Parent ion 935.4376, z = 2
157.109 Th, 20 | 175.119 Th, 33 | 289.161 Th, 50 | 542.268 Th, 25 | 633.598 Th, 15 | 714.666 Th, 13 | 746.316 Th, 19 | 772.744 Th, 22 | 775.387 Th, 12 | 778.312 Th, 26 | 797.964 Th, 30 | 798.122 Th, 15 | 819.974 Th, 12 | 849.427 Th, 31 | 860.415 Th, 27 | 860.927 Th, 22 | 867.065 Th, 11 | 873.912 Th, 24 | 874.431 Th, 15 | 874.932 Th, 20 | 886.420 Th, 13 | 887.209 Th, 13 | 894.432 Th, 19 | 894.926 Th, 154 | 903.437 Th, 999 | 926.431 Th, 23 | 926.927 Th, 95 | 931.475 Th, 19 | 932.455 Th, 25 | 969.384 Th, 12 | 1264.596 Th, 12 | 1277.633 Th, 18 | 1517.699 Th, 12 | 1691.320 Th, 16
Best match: RQQEGGFKPNYM[Oxidation]ENR - fairly confident, 90%
Mods: oxidation on M12
Elemental formula: C78H120N26O26S
Explained intensity: 68%
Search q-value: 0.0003
Organism: Mus musculus
Measured neutral mass: 1868.861 Da
Order not fixed by the main ion series: R1-E4, G5-K8, P9-E13
Explained peaks: [(157.109, "y1-H2O"), (175.119, "y1"), (289.161, "y2"), (542.268, "b4"), (903.437, "p-CH4SO^2+"), (926.431, "p-H2O^2+"), (926.927, "p-NH3^2+"), (931.475, "b8")]

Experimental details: The sample was obtained from Mus musculus. Sample conditions: material: brain lysate; extract: RNA pulldown eluate (biotin elution). The digesting enzyme was trypsin. Acquired on Q Exactive HF.